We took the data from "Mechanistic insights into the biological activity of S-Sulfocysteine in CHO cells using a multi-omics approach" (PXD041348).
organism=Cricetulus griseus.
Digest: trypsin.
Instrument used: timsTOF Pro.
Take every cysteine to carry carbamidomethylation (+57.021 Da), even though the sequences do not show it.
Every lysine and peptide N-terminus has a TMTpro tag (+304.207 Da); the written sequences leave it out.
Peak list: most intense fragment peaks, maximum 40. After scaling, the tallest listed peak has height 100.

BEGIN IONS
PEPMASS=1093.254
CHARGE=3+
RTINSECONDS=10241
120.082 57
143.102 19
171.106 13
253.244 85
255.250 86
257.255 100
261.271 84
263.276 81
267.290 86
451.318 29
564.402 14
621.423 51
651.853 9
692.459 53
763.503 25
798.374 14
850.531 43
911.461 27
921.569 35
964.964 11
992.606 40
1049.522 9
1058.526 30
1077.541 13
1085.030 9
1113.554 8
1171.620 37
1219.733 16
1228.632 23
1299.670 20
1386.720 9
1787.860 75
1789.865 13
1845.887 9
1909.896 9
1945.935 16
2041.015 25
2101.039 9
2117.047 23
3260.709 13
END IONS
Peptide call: CDFALFLGASSENAGTLGAVAASAAGLK [99%]
PTMs: only the fixed ones; Molecular formula: C132[13C]14H235N33[15N]4O45S; Calculated mass: 3276.7310 Da; Intensity explained: 48%; Cleavages seen: 18 of 27; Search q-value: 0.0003; Neutral mass: 3276.740 Da; Order not fixed by the main ion series: C1-A4, S11-A14, G15-T16, G18-V20
Annotation:
451.318 → y1
564.402 → y2
621.423 → y3
692.459 → y4
763.503 → y5
850.531 → y6
921.569 → y7
992.606 → y8
1219.733 → y11
798.374 → b4
911.461 → b5
1058.526 → b6
1171.620 → b7
1228.632 → b8
1299.670 → b9
1386.720 → b10
1787.860 → b14
1945.935 → b16
2041.015 → b17-18
120.082 → F immonium